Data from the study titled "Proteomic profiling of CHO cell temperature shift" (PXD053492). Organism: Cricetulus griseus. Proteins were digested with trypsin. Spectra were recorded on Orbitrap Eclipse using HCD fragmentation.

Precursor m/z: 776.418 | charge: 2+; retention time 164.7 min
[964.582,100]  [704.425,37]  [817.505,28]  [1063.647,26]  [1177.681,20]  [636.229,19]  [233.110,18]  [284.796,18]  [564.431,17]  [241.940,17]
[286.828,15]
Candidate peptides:
1. GTDTNVFITILTTR (high)
Modified residues: none
Share of listed intensity explained: 67%
Bond coverage: 5 of 13
Measured neutral mass: 1550.821 Da
Order not fixed by the main ion series: G1-T4, T9-R14
Explained peaks: y6 704.425, y7 +I 817.505, y8 +F 964.582, y9 +V 1063.647, y10 +N 1177.681